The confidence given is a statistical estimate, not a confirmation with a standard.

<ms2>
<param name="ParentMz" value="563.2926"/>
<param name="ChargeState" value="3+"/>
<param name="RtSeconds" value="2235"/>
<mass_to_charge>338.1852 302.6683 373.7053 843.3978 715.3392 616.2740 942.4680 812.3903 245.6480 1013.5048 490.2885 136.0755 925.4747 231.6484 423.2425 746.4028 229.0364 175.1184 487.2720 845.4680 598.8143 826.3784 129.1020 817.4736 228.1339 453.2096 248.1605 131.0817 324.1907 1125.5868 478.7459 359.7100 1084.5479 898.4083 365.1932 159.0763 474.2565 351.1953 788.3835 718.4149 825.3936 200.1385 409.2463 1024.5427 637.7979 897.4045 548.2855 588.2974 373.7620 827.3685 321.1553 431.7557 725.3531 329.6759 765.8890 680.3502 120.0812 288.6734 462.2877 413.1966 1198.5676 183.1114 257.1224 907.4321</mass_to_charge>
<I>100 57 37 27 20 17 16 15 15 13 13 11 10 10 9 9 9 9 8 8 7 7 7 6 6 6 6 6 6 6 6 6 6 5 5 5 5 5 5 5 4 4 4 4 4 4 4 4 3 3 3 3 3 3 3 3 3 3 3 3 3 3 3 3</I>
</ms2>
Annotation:
* 136.0755 = immonium Y
* 175.1184 = y1
* 200.1385 = internal-VQ-CO
* 228.1339 = internal-VQ
* 245.6480 = b4²⁺
* 257.1224 = internal-NAA
* 302.6683 = b5²⁺
* 321.1553 = y2-NH3
* 329.6759 = b6-NH3²⁺
* 338.1852 = y2
* 365.1932 = b7-NH3²⁺
* 373.7053 = b7²⁺
* 413.1966 = y6-H2O²⁺
* 423.2425 = b8²⁺
* 453.2096 = y3
* 487.2720 = b9²⁺
* 490.2885 = b4
* 616.2740 = y4
* 715.3392 = y5
* 718.4149 = a7
* 746.4028 = b7
* 817.4736 = a8
* 825.3936 = y6-H2O
* 826.3784 = y6-NH3
* 843.3978 = y6
* 845.4680 = b8
* 942.4680 = y7
* 1013.5048 = y8
* 1084.5479 = y9
* 1198.5676 = y10
Interpretation: RVPHNAAVQVYDYR [99%]
PTMs: none | Chemical formula: C75H114N24O21 | Calculated monoisotopic mass: 1686.8590 Da | Precursor mass error: -1.8 ppm | Explained intensity: 72% | Taxon: Homo sapiens | Termini: one end was not made by the enzyme

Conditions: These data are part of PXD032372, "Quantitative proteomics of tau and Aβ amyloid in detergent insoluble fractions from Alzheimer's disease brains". Organism(s): Homo sapiens. Protease: trypsin. How were the spectra acquired? On Orbitrap Eclipse, using HCD.